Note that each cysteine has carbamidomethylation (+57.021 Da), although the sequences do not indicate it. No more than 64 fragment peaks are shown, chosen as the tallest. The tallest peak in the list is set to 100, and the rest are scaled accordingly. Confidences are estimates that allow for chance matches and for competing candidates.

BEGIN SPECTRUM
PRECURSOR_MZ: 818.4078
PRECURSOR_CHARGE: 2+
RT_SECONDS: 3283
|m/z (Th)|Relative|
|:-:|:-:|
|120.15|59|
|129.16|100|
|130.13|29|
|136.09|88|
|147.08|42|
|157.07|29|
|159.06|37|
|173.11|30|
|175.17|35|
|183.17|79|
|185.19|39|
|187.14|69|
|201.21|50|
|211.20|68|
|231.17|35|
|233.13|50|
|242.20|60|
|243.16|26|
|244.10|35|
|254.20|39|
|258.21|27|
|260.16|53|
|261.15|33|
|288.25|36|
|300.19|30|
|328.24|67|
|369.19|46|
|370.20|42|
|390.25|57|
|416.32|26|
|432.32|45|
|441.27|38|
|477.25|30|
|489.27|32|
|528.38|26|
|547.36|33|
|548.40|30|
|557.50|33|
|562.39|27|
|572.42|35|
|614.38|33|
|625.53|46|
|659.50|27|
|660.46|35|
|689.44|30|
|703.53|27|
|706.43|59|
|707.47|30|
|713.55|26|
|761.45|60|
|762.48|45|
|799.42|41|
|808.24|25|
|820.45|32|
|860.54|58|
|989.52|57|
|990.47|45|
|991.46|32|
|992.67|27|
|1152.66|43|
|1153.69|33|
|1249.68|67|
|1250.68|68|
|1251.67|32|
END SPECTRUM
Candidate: EGISPYEVTIDGDIK (0.99)
Mods: none | Matched intensity: 38% | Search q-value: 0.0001 | Protein: non-specific serine/threonine protein kinase (A0A913YCT5) | Residues: 4035-4049 | Taxon: Exaiptasia diaphana
What each peak is:
ion	m/z
y1-H2O	129.16
imm Y	136.09
y1	147.08
a2	159.06
b2	187.14
y2-H2O	242.20
y2	260.16
b3	300.19
b4-H2O	369.19
y4	432.32
y5	547.36
y11^2	625.53
y6	660.46
y7	761.45
y8	860.54
y9	989.52
y9 13C	990.47
y10	1152.66
y10 13C	1153.69
y11	1249.68

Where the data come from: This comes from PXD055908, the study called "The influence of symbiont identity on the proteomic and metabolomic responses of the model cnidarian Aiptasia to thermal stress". The sample was obtained from Exaiptasia diaphana. Conditions of this sample: material: host tissue fraction (symbionts removed). The peptides come from proteins digested with trypsin. Mass spectrometer: Orbitrap Fusion Lumos. Fragmentation method: HCD. Expect fragment mass errors of up to 0.5 m/z.